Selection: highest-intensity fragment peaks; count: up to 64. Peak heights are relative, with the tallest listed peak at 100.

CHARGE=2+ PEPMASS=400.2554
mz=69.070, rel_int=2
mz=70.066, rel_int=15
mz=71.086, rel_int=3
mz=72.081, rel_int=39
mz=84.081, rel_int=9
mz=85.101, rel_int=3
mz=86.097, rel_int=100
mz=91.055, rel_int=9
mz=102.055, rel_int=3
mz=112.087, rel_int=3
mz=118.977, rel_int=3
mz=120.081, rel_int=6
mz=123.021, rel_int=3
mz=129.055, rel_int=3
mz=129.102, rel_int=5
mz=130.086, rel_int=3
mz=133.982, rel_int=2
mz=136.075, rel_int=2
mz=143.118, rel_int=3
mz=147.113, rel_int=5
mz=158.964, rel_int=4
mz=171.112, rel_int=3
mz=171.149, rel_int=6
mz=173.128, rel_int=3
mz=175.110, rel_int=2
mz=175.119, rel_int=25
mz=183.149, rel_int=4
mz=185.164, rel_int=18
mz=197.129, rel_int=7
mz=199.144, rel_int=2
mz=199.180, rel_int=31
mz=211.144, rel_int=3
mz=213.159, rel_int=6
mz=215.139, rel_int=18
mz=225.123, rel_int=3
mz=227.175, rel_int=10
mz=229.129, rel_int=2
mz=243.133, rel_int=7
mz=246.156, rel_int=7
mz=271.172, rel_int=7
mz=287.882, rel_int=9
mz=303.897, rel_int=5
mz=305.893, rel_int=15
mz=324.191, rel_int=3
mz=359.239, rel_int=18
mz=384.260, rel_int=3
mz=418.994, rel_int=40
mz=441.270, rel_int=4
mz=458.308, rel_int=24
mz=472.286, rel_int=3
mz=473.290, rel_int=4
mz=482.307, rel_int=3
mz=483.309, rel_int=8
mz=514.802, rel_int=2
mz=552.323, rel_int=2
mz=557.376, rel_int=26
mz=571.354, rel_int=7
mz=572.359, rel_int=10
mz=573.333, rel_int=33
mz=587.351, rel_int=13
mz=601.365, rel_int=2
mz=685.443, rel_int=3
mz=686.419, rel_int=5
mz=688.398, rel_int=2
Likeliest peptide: EIVVLAR
ID confidence: 99%
Modified residues: none; Cleavages seen: 5 of 6; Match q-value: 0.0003; Protein's organism: Nitrososphaera viennensis
Matched peaks: Imm-V at 72.081, Imm-L/I at 86.097, a1 at 102.055, Imm-R-NH3 at 112.087, int(VV-CO) at 171.149, y1 at 175.119, int(IV-CO) at 185.164, int(VV) at 199.144, int(IV) at 213.159, a2 at 215.139, b2-H2O at 225.123, y2-NH3 at 229.129, b2 at 243.133, y2 at 246.156, b3-H2O at 324.191, y3 at 359.239, b4 at 441.270, y4 at 458.308, y5 at 557.376

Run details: The analysed material came from Nitrososphaera viennensis EN76. The sample: strain: EN76; material: membrane fraction; medium: freshwater medium with ammonium chloride and pyruvate; setting: continuous bioreactor culture; extract: n-dodecyl-beta-D-maltoside solubilised membrane proteins, gel bands. Peptides were produced with trypsin as the protease. Recorded on Q Exactive HF. Fragment peaks have been charge-reduced to 1+ wherever their charge could be determined.